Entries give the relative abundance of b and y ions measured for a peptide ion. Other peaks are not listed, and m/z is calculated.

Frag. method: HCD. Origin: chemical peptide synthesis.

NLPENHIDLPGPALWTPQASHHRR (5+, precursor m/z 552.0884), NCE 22
175.119 : 0.01 y1
228.134 : 0.33 b2
325.187 : 0.01 b3
330.178 : 0.08 y8+++
363.860 : 0.05 y9+++
382.207 : 0.01 y6++
425.887 : 0.11 y10+++
446.236 : 0.01 y7++
463.581 : 0.06 y11+++
467.225 : 0.01 b8++
494.763 : 0.71 y8++
519.611 : 0.26 y13+++
523.767 : 0.03 b9++
545.287 : 0.53 y9++
570.969 : 0.33 y15+++
572.293 : 0.07 b10++
600.804 : 0.24 b11++
608.664 : 0.03 y16+++
638.326 : 1.00 y10++
649.330 : 0.04 b12++
684.849 : 0.31 b13++
692.370 : 0.02 y5
694.868 : 0.32 y11++
730.387 : 0.13 y12++
730.387 : 0.13 y19+++
741.391 : 0.11 b14++
778.913 : 0.07 y13++
807.424 : 0.08 y14++
855.950 : 0.07 y15++
1046.526 : 0.05 b9

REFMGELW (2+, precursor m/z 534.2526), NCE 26
205.097 : 0.60 y1
286.151 : 0.01 b2
311.144 : 0.01 b5++
318.181 : 0.17 y2
375.666 : 0.02 b6++
433.219 : 0.02 b3
447.224 : 0.01 y3
504.245 : 0.01 y4
564.260 : 0.07 b4
621.281 : 0.04 b5
635.286 : 0.01 y5
750.324 : 0.58 b6
863.408 : 1.00 b7

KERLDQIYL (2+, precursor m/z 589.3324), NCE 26
132.102 : 0.16 y1
295.165 : 0.58 y2
385.711 : 0.12 b6++
408.249 : 0.02 y3
442.253 : 0.65 b7++
523.785 : 1.00 b8++
527.330 : 0.02 b4
536.308 : 0.02 y4
642.357 : 0.14 b5
651.335 : 0.07 y5
770.416 : 0.19 b6
883.500 : 0.85 b7
920.520 : 0.02 y7
1049.563 : 0.06 y8

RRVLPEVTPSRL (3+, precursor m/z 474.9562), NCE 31
132.102 : 0.15 y1
157.108 : 0.08 b2++
206.643 : 0.08 b3++
236.648 : 0.16 y4++
263.185 : 0.17 b4++
287.171 : 0.08 y5++
288.203 : 0.01 y2
311.711 : 0.09 b5++
375.235 : 0.05 y3
376.232 : 0.72 b6++
425.767 : 0.20 b7++
449.753 : 0.08 y8++
472.288 : 1.00 y4
476.290 : 0.52 b8++
525.362 : 0.03 b4
568.333 : 0.24 b10++
573.336 : 0.59 y5
633.880 : 0.03 y11++
672.404 : 0.43 y6
751.457 : 0.07 b6
801.446 : 0.16 y7
850.526 : 0.02 b7
898.499 : 0.24 y8
1011.583 : 0.04 y9
1110.652 : 0.02 y10

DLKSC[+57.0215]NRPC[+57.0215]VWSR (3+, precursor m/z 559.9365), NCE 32
175.119 : 0.07 y1
229.118 : 0.02 b2
448.230 : 0.02 y3
537.767 : 0.04 y8++
615.790 : 0.02 b10++
617.782 : 0.13 y9++
661.298 : 1.00 y10++
725.346 : 0.48 y11++
804.382 : 0.05 y6

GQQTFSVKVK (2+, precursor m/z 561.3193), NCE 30
147.113 : 0.30 y1
186.087 : 1.00 b2
246.181 : 0.19 y2
314.146 : 0.22 b3
374.276 : 0.26 y3
415.194 : 0.13 b4
468.779 : 0.21 y8++
473.345 : 0.10 y4
532.809 : 0.02 y9++
560.377 : 0.40 y5
707.445 : 0.56 y6
748.362 : 0.03 b7
808.493 : 0.99 y7
936.551 : 0.89 y8
975.526 : 0.13 b9

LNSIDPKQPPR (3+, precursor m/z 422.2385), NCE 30
175.119 : 0.18 y1
228.134 : 0.20 b2
272.172 : 0.06 y2
313.193 : 0.13 y5++
315.166 : 0.12 b3
361.719 : 1.00 y6++
369.224 : 0.66 y3
419.233 : 0.07 y7++
475.775 : 0.04 y8++
497.283 : 0.54 y4
519.291 : 0.25 y9++
576.312 : 0.24 y10++
625.378 : 0.15 y5
722.431 : 0.47 y6
837.458 : 0.16 y7
950.542 : 0.02 y8

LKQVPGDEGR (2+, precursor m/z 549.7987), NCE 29
175.119 : 0.02 y1
232.140 : 0.05 y2
242.186 : 0.21 b2
315.646 : 0.05 y6++
361.183 : 0.10 y3
370.245 : 0.18 b3
429.209 : 0.01 y8++
469.313 : 0.17 b4
493.257 : 0.19 y9++
533.231 : 0.03 y5
630.284 : 1.00 y6
729.353 : 0.26 y7
738.414 : 0.01 b7
857.411 : 0.50 y8